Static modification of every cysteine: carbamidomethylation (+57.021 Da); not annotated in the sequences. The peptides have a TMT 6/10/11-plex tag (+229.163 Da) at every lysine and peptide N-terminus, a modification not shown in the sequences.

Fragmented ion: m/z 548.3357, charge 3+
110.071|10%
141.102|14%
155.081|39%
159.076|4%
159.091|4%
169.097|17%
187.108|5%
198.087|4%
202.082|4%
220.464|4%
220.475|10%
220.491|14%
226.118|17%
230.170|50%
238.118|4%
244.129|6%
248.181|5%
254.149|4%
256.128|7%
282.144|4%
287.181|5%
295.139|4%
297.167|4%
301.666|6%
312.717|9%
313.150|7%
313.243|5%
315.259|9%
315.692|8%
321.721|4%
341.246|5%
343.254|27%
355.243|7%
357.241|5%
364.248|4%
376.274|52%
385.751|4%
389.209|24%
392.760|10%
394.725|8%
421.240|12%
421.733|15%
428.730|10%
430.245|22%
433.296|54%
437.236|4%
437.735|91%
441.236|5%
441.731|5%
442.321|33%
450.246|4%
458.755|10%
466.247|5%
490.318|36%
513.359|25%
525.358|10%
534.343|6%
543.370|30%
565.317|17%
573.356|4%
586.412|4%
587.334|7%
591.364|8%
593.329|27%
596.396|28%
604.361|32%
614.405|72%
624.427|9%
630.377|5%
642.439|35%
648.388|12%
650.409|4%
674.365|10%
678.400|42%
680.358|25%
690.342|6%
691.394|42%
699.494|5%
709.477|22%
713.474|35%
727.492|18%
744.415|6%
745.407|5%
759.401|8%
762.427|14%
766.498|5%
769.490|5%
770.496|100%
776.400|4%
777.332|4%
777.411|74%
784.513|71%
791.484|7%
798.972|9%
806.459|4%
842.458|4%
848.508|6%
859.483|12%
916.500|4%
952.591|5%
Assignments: 226.118 -> GPA internal, 230.170 -> tag ion, 238.118 -> PAS-H2O internal, 256.128 -> PAS internal, 313.150 -> GPAS internal, 315.259 -> a1, 343.254 -> b1, 376.274 -> y1, 421.240 -> y6-H2O++, 421.733 -> y6-NH3++, 430.245 -> y6++, 442.321 -> b2, 450.246 -> y7-NH3++, 458.755 -> y7++, 490.318 -> y2, 513.359 -> b3, 586.412 -> a4, 587.334 -> y3-NH3, 596.396 -> b4-H2O, 604.361 -> y3, 614.405 -> b4, 674.365 -> y4-NH3, 691.394 -> y4, 699.494 -> a5, 709.477 -> b5-H2O, 727.492 -> b5, 744.415 -> y5-H2O, 745.407 -> y5-NH3, 762.427 -> y5, 766.498 -> b6-H2O, 784.513 -> b6, 842.458 -> y6-NH3, 859.483 -> y6, 916.500 -> y7
Top hit: IVATIGPASNNK
How sure: 0.99
Runners-up: nothing close
Mods: only the fixed ones; Error: +2.0 ppm; Matched intensity: 43%; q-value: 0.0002; Protein: Pyruvate kinase (pyk, A0A6P1ZEY1); Observed mass: 1641.985 Da; Order not fixed by the main ion series: none
Probable co-eluting peptide: LVTVAGPPSCGK/3 at m/z 548.66, with 433.296 -> y2, 543.370 -> b3, 593.329 -> y3, 642.439 -> b4, 680.358 -> y4, 713.474 -> b5, 770.496 -> b6, 777.411 -> y5

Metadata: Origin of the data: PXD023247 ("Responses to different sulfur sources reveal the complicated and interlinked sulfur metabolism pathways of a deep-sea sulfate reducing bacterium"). organism=Oceanidesulfovibrio marinus. Digest: trypsin. Data were collected with HCD fragmentation on Q Exactive Plus.